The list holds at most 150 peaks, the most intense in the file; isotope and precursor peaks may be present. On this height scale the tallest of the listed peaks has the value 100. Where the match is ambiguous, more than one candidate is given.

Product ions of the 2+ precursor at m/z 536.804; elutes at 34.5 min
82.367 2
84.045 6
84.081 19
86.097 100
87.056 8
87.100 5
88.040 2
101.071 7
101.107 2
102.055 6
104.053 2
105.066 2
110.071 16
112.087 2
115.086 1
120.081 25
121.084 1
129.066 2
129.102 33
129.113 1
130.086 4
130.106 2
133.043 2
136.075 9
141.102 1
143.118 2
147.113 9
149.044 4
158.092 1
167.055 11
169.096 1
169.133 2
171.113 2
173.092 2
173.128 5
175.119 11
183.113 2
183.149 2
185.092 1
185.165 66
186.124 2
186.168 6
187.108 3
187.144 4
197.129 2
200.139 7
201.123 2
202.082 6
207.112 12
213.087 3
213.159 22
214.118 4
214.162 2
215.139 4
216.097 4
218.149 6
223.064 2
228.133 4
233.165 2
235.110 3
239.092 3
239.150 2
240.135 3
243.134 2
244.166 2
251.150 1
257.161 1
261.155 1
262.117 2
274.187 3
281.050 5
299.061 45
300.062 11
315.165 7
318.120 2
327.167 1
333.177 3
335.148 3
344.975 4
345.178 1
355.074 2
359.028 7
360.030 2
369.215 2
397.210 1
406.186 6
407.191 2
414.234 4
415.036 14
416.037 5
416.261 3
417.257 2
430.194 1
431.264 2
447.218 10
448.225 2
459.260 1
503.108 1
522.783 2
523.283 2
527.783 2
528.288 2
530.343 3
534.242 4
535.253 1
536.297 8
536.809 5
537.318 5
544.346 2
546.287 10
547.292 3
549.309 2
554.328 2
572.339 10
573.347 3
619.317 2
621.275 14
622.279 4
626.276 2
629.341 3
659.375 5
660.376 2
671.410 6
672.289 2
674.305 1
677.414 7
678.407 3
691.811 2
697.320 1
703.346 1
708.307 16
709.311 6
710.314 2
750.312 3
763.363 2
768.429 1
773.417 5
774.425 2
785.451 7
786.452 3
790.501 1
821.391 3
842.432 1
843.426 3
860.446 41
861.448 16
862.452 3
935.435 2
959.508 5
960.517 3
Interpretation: IVSNLVNDAK
Confidence: very strong, 99%
Modified residues: none
Elemental formula: C46H81N13O16
Theoretical neutral mass: 1071.5924 Da
Backbone bonds with an ion: 9 of 9
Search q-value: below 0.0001
Residues whose order the peaks leave open: none
Matched peaks:
m/z 84.081: K-NH3 immonium
m/z 86.097: L/I immonium
m/z 87.056: N immonium
m/z 87.100: L/I immonium M+1
m/z 88.040: D immonium
m/z 101.107: K immonium
m/z 129.102: y(1)-H2O
m/z 130.086: y(1)-NH3
m/z 130.106: y(1)-H2O M+1
m/z 147.113: y(1)
m/z 185.165: a(2)
m/z 186.168: a(2) M+1
m/z 200.139: y(2)-H2O
m/z 201.123: y(2)-NH3
m/z 213.159: b(2)
m/z 214.162: b(2) M+1
m/z 218.149: y(2)
m/z 315.165: y(3)-H2O
m/z 333.177: y(3)
m/z 397.210: b(4)-NH3
m/z 414.234: b(4)
m/z 430.194: y(4)-NH3
m/z 447.218: y(4)
m/z 448.225: y(4) M+1
m/z 528.288: p-NH3²⁺
m/z 546.287: y(5)
m/z 547.292: y(5) M+1
m/z 659.375: y(6)
m/z 660.376: y(6) M+1
m/z 773.417: y(7)
m/z 774.425: y(7) M+1
m/z 842.432: y(8)-H2O
m/z 843.426: y(8)-NH3
m/z 860.446: y(8)
m/z 861.448: y(8) M+1
m/z 862.452: y(8) M+2
m/z 959.508: y(9)
m/z 960.517: y(9) M+1

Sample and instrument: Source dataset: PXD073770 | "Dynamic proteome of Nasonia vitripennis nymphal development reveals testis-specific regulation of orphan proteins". Biological source: Nasonia vitripennis. The peptides come from proteins digested with trypsin. The instrument in this experiment was Q Exactive HF.